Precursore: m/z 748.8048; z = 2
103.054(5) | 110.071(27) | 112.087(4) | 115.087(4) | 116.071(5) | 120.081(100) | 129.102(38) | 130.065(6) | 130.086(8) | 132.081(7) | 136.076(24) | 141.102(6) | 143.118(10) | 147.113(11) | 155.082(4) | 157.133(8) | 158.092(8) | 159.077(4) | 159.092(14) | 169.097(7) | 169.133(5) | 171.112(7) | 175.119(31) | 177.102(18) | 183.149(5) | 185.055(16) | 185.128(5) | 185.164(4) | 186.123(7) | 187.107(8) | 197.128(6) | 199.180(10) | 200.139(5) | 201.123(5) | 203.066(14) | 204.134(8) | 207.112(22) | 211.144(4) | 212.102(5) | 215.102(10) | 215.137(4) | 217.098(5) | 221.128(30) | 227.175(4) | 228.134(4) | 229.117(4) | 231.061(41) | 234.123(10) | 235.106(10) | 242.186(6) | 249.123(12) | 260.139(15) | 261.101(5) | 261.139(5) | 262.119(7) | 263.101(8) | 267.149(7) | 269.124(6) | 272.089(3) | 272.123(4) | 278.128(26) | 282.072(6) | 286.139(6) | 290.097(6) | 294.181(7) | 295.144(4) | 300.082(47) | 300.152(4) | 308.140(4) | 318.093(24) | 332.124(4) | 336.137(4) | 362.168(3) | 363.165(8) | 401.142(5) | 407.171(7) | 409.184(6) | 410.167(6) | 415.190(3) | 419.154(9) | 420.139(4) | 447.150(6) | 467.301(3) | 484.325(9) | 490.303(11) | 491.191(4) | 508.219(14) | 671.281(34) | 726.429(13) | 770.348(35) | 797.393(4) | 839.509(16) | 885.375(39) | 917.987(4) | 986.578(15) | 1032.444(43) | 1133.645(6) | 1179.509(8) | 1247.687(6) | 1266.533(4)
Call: DDSFFDVYTECR [99%]
Modified residues: none; Theoretical neutral mass: 1495.5926 Da; Organism: Escherichia coli; Precursor neutral mass: 1495.595 Da; Order taken from the database: none
Identified fragments: 175.119 y1 +R, 278.128 y2 +C, 407.171 y3 +E, 508.219 y4 +T, 671.281 y5 +Y, 770.348 y6 +V, 885.375 y7 +D, 1032.444 y8 +F, 1179.509 y9 +F, 1266.533 y10 +S, 231.061 b2 +DD, 318.093 b3 +S, 158.092 y1-NH3, 261.101 y2-NH3, 491.191 y4-NH3, 300.082 b3-H2O, 447.150 b4-H2O, 203.066 a2, 290.097 a3, 187.107 internal-DV-CO, 207.112 internal-SF-CO, 215.102 internal-DV, 217.098 internal-SF-H2O, 235.106 internal-SF, 263.101 internal-FD, 267.149 internal-FF-CO, 295.144 internal-FF, 362.168 internal-FDV, 410.167 internal-FFD, 112.087 imm. R-NH3, 120.081 imm. F, 136.076 imm. Y

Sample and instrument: The sample was obtained from Escherichia coli. Enzyme used for proteolysis: trypsin. Fragment spectra were generated by HCD and measured on Q Exactive.